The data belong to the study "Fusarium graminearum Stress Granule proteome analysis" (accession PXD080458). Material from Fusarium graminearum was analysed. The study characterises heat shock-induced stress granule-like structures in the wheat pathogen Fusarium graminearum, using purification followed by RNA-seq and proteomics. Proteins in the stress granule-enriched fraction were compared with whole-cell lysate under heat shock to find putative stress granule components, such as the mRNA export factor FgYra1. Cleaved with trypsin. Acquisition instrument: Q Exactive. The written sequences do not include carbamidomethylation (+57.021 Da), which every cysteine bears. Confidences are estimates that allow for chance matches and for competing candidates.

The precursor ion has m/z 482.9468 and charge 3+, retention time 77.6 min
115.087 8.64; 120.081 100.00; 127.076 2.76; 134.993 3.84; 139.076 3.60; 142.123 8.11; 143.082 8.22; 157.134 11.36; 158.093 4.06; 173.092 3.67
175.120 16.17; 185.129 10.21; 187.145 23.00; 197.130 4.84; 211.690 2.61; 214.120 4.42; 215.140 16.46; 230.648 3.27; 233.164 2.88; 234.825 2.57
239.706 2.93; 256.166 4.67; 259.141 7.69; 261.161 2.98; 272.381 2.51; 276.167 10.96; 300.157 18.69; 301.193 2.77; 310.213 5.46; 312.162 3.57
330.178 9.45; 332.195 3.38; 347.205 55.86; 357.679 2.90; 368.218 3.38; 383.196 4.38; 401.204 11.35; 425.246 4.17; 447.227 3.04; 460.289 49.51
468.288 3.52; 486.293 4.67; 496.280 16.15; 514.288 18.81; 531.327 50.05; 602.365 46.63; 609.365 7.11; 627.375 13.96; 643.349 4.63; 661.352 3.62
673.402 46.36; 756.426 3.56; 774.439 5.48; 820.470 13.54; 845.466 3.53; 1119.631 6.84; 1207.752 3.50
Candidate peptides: {"ITLADLFAAAIATR": "confident, 99%"}
Modifications: none | Monoisotopic mass: 1445.8242 Da | Intensity explained: 89% | Backbone bonds with an ion: 10 of 13 | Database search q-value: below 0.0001 | Source protein: Uncharacterized protein (FUG_LOCUS421355, A0A2H3HCL8) | Protein positions: 155-168 | Protein's organism: Gibberella zeae | Neutral mass: 1445.819 Da
Annotated peaks: internal AA-CO 115.087 | immonium F 120.081 | internal AA 143.082 | internal LA-CO 157.134 | y1-NH3 158.093 | internal AT 173.092 | y1 175.120 | internal LA 185.129 | a2 187.145 | b2-H2O 197.130 | internal AAA 214.120 | b2 215.140 | y4^2 230.648 | internal LF-CO 233.164 | internal AAI 256.166 | y2-NH3 259.141 | internal LF 261.161 | y2 276.167 | internal LAD 300.157 | b3-H2O 310.213 | y3-NH3 330.178 | internal LFA 332.195 | y3 347.205 | internal TLAD 401.204 | internal ADLF 447.227 | y4 460.289 | a5 486.293 | b5-H2O 496.280 | b5 514.288 | y5 531.327 | y6 602.365 | b6-H2O 609.365 | b6 627.375 | y7 673.402 | b7-H2O 756.426 | b7 774.439 | y8 820.470